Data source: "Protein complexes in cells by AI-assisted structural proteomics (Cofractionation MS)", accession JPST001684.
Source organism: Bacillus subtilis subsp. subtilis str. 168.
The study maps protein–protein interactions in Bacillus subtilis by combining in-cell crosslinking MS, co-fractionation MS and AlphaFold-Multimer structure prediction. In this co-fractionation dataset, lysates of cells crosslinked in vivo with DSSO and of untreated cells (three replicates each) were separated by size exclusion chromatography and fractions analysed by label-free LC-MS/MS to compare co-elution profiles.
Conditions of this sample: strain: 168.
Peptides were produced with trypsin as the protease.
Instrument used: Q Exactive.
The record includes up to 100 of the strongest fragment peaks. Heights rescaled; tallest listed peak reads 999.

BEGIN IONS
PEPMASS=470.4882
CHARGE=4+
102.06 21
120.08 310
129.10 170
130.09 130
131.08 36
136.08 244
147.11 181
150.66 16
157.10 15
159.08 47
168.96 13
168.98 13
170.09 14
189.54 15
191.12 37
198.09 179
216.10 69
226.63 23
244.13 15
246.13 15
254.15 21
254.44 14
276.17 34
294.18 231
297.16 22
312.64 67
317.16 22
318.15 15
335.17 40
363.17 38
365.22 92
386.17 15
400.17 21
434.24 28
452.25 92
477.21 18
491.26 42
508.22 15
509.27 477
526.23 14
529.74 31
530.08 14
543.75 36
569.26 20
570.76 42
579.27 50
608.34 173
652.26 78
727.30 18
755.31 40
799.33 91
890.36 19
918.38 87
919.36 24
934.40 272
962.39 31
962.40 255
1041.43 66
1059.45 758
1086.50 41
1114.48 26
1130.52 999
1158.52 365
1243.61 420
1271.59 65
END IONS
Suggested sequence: GTLNVEFYPVLVGSAFK plus a calcium ion in place of two protons (+37.947 Da), site not determined
Estimated confidence: 90%
Also possible: none
Taxon: Bacillus subtilis
Peaks accounted for:
| m/z | ion |
|---|---|
| 147.11 | y1 |
| 294.18 | y2 |
| 365.22 | y3 |
| 452.25 | y4 |
| 226.63 | y4++ |
| 509.27 | y5 |
| 608.34 | y6 |
| 159.08 | b2 |
| 652.26 | b6 |
| 799.33 | b7 |
| 962.40 | b8 |
| 1059.45 | b9 |
| 1158.52 | b10 |
| 1271.59 | b11 |
| 129.10 | y1-H2O |
| 130.09 | y1-NH3 |
| 276.17 | y2-H2O |
| 434.24 | y4-H2O |
| 491.26 | y5-H2O |
| 246.13 | y5-H2O++ |
| 254.15 | b3-H2O |
| 1041.43 | b9-H2O |
| 131.08 | a2 |
| 934.40 | a8 |
| 1130.52 | a10 |
| 1243.61 | a11 |
| 157.10 | VG internal |
| 198.09 | GSA-H2O internal |
| 216.10 | GSA internal |
| 244.13 | VGS internal |
| 363.17 | GSAF internal |
| 120.08 | imm(F) |
| 136.08 | imm(Y) |